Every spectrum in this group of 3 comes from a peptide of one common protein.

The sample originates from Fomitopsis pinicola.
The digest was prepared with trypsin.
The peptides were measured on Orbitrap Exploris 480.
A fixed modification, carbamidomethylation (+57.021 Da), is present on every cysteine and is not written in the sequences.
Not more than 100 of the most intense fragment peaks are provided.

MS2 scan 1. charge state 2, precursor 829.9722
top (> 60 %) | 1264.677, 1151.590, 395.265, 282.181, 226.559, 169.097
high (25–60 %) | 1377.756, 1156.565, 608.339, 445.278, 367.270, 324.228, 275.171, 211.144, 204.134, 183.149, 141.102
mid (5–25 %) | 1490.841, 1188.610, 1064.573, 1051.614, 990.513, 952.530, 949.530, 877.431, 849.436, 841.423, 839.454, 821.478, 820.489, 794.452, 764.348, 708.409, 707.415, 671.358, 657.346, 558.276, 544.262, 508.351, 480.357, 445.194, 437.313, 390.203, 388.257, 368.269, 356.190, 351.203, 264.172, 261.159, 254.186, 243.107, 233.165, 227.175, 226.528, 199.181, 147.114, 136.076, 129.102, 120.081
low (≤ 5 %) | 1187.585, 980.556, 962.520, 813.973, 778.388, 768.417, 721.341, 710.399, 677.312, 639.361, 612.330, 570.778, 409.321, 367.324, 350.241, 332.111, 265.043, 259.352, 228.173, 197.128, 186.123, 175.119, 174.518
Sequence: APLLLSDELVYGIAGK
Match probability: 99%
Assignments: 147.11 [y(1) +K]; 204.13 [y(2) +G]; 275.17 [y(3) +A]; 388.26 [y(4) +I]; 445.28 [y(5) +G]; 608.34 [y(6) +Y]; 707.42 [y(7) +V]; 820.49 [y(8) +L]; 949.53 [y(9) +E]; 1064.57 [y(10) +D]; 1151.59 [y(11) +S]; 1264.68 [y(12) +L]; 1377.76 [y(13) +L]; 1490.84 [y(14) +L]; 794.45 [y(15)++ +P]; 169.10 [b(2) +AP]; 282.18 [b(3) +L]; 395.27 [b(4) +L]; 508.35 [b(5) +L]; 710.40 [b(7) +SD]; 839.45 [b(8) +E]; 952.53 [b(9) +L]; 1051.61 [b(10) +V]; 129.10 [y(1)-H2O]; 186.12 [y(2)-H2O]; 264.17 [b(3)-H2O]; 141.10 [a(2)]; 254.19 [a(3)]; 367.27 [a(4)]; 480.36 [a(5)]; 183.15 [PL-CO internal]; 199.18 [LL-CO internal]; 211.14 [PL internal]; 227.18 [LL internal]; 324.23 [PLL internal]; 332.11 [SDE internal]; 437.31 [PLLL internal]; 445.19 [LSDE internal]; 136.08 [immonium Y]

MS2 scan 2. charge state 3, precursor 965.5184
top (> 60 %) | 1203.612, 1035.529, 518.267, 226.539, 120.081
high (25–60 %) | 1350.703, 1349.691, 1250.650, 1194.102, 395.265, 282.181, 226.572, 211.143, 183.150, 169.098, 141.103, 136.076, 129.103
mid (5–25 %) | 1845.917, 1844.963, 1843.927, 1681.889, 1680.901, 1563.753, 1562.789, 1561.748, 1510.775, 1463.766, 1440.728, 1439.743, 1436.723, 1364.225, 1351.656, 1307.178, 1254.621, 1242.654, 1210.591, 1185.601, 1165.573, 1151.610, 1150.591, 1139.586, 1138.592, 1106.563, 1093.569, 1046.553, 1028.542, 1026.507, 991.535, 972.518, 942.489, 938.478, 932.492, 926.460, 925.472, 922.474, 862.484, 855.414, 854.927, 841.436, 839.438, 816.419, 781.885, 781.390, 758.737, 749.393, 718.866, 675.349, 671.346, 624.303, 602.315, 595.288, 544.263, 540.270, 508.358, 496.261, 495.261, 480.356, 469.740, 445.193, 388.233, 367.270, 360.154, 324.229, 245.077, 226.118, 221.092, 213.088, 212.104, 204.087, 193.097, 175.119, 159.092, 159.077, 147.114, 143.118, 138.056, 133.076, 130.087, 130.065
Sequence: APLLLSDELVYGIAGKDLTTSLEGSGFK
Match probability: 99%
Assignments: 147.11 [y(1) +K]; 495.26 [y(5)]; 624.30 [y(6) +E]; 925.47 [y(9) +TSL]; 1026.51 [y(10) +T]; 1139.59 [y(11) +L]; 1254.62 [y(12) +D]; 1439.74 [y(14) +GK]; 1510.78 [y(15) +A]; 1680.90 [y(17) +GI]; 1843.93 [y(18) +Y]; 922.47 [y(18)++]; 1028.54 [y(20)++ +LV]; 1150.59 [y(22)++ +DE]; 1194.10 [y(23)++ +S]; 1250.65 [y(24)++ +L]; 1307.18 [y(25)++ +L]; 169.10 [b(2) +AP]; 282.18 [b(3) +L]; 395.27 [b(4) +L]; 508.36 [b(5) +L]; 839.44 [b(8) +SDE]; 129.10 [y(1)-H2O]; 130.09 [y(1)-NH3]; 1185.60 [y(23)-NH3++]; 141.10 [a(2)]; 367.27 [a(4)]; 480.36 [a(5)]; 324.23 [PLL internal]; 445.19 [LSDE internal]; 120.08 [immonium F]; 136.08 [immonium Y]

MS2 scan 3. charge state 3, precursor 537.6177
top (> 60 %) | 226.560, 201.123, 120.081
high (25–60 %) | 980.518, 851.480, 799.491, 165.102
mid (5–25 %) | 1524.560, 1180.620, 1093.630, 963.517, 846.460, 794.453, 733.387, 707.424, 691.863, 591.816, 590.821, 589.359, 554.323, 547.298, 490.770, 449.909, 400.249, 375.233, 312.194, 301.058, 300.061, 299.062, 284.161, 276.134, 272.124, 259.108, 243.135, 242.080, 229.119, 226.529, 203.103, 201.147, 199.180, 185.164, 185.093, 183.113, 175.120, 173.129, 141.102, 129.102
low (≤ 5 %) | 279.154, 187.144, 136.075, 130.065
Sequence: DLTTSLEGSGFKVTR
Match probability: 99%
Assignments: 175.12 [y(1) +R]; 375.23 [y(3) +VT]; 707.42 [y(6) +GFK]; 794.45 [y(7) +S]; 851.48 [y(8) +G]; 980.52 [y(9) +E]; 490.77 [y(9)++]; 547.30 [y(10)++ +L]; 1180.62 [y(11) +S]; 590.82 [y(11)++]; 691.86 [y(13)++ +TT]; 229.12 [b(2) +DL]; 201.12 [a(2)]; 185.09 [TT-H2O internal]; 203.10 [TT internal]; 243.14 [LE internal]; 120.08 [immonium F]

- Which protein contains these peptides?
  Alcohol dehydrogenase iron-type/glycerol dehydrogenase GldA domain-containing protein (FOMPIDRAFT_1024639, S8FJF4, Fomitopsis schrenkii).

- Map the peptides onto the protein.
  APLLLSDELVYGIAGK (38-53), APLLLSDELVYGIAGKDLTTSLEGSGFK (38-65), DLTTSLEGSGFKVTR (54-68).

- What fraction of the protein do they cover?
  That is 31 of 377 residues, so 8%.